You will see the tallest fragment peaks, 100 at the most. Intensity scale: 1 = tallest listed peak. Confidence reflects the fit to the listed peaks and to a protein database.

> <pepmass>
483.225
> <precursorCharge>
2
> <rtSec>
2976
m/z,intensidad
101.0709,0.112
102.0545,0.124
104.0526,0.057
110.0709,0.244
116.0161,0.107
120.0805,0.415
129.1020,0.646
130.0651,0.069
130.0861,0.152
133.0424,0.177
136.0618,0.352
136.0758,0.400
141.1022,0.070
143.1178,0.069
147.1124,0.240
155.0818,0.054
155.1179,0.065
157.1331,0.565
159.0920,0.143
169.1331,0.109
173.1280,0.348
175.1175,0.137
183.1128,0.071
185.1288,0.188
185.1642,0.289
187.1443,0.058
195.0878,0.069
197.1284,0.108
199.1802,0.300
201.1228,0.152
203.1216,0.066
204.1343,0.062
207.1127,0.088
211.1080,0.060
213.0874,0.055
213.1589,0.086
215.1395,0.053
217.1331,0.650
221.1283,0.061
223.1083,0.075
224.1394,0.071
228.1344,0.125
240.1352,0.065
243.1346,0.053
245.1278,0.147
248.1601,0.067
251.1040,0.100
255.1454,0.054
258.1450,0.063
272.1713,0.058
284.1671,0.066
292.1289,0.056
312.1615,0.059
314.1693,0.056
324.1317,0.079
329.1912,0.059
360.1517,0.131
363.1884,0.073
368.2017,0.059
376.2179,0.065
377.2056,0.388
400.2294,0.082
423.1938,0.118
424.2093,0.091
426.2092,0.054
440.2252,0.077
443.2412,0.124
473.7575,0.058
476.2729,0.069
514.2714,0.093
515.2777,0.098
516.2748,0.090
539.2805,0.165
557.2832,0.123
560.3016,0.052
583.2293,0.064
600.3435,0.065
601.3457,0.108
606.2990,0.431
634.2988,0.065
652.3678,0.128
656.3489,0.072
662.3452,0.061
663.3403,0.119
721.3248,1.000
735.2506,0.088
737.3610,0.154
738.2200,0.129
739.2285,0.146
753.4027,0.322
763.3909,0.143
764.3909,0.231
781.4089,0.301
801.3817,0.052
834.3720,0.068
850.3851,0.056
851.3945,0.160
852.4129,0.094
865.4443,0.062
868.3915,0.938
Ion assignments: 120.08 = imm(F), 136.08 = imm(Y), 175.12 = y1, 217.13 = a2, 245.13 = b2, 255.15 = y2-NH3, 272.17 = y2, 312.16 = y3-NH3, 329.19 = y3, 360.15 = b3, 426.21 = y4-NH3, 443.24 = y4, 606.30 = y5, 721.32 = y6, 850.39 = y7-H2O, 868.39 = y7
Best candidate: PFDYNGPR (very high, 99%)
Mods: none
Elemental formula: C44H60N12O13
Monoisotopic mass: 964.4403 Da
Bond coverage: 7 of 7

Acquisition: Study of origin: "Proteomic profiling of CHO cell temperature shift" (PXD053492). Sample source (organism): Cricetulus griseus. Sample details: strain: CHO-K1 (monoclonal antibody producing); material: cells; medium: SFM-II; treatment: temperature shift to 31 °C. The digest was prepared with trypsin. The measurements used Orbitrap Eclipse as the mass spectrometer and HCD for fragmentation.